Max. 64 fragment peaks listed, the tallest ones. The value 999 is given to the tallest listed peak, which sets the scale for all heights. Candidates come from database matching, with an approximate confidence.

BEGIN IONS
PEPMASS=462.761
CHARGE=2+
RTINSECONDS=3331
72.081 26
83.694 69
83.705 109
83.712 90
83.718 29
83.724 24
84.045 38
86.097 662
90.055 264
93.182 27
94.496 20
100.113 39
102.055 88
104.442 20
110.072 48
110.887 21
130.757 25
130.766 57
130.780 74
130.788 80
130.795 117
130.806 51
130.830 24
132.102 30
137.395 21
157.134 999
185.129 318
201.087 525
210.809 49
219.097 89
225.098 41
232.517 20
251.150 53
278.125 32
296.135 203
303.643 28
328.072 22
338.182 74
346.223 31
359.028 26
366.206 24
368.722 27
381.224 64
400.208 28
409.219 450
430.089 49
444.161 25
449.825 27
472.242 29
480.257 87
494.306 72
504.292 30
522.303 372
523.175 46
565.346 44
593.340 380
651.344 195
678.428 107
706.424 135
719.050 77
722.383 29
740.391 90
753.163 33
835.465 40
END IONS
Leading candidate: ALASHLIEA (80%)
Fragment ions: 90.055 y(1) | 219.097 y(2) | 740.391 y(7) | 185.129 b(2) | 480.257 b(5) | 593.340 b(6) | 706.424 b(7) | 835.465 b(8) | 201.087 y(2)-H2O | 651.344 y(6)-H2O | 722.383 y(7)-H2O | 157.134 a(2) | 565.346 a(6) | 678.428 a(7) | 225.098 SH internal | 251.150 HL internal | 278.125 ASH-H2O internal | 296.135 ASH internal | 338.182 SHL internal | 409.219 LASH internal | 84.045 immonium E-H2O | 86.097 immonium L/I | 102.055 immonium E | 110.072 immonium H

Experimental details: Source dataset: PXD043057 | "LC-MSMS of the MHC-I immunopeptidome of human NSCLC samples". Organism(s): Homo sapiens. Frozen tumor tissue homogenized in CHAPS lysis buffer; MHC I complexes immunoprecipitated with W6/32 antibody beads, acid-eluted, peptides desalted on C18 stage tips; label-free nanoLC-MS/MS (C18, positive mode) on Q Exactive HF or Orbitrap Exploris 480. Recorded for this sample: material: lung tumor tissue; clinical group: non-small cell lung carcinoma; extract: MHC class I immunoprecipitation (W6/32), eluted peptides. Peptides analyzed as is, no protease digest.